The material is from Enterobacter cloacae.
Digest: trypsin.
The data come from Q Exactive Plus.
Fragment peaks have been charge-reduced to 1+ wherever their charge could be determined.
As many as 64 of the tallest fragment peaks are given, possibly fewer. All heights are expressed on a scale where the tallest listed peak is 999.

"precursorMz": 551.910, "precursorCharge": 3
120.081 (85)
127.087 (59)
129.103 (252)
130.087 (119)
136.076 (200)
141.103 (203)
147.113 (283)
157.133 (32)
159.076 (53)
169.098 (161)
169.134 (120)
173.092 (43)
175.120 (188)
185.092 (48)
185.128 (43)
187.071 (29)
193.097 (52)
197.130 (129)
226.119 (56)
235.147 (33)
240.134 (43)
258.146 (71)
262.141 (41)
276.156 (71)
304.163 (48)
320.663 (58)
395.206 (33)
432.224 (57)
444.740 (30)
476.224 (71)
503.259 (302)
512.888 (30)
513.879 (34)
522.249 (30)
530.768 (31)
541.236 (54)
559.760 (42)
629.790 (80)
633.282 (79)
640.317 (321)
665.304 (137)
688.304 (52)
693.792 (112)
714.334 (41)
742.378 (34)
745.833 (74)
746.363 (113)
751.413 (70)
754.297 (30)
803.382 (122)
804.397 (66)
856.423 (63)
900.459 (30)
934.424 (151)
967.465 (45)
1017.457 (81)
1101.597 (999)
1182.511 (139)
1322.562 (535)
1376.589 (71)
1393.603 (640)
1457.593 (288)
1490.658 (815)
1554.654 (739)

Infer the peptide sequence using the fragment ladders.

The precursor m/z of 551.910 at charge 3+ translates to a neutral mass of 1652.708 Da.

y series | from C-terminus | start H2O + H+ (19.018):
y1 175.120: +156.102 = R
y2 304.163: +129.043 = E
y3 432.224: +128.061 = Q
y4 503.259: +71.035 = A
y5 640.317: +137.058 = H
y6 803.382: +163.065 = Y
y7 934.424: +131.042 = M
y9 1182.511: +248.087 = possibly M(+15.99) + T
y ion 1457.593: +275.082 = possibly M(+15.99) + Q
y ion 1554.654: +97.061 = P
Gap from the last y ion to MH+: 99.06 = V

Combined: VP(275.082 Da)(248.087 Da)MYHAQER. These steps give only the mass of each gap.

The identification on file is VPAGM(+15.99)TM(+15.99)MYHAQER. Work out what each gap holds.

275.082 = AGM(+15.99) (calculated 275.094)
248.087 = TM(+15.99) (calculated 248.083)
Whole peptide: calculated 1652.711 Da, measured 1652.708.

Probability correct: 0.95
Identified fragments:
- 175.120: y1+
- 304.163: y2+
- 432.224: y3+
- 503.259: y4+
- 640.317: y5+
- 320.663: y5++
- 803.382: y6+
- 934.424: y7+
- 541.236: y8++
- 1182.511: y9+
- 693.792: y11++
- 1457.593: y12+
- 1554.654: y13+
- 197.130: b2+
- 1017.457: y8-CH4SO+
- 1322.562: y11-CH4SO+
- 1393.603: y12-CH4SO+
- 1490.658: y13-CH4SO+
- 169.134: a2+
- 226.119: internal-PAG
- 136.076: Imm-Y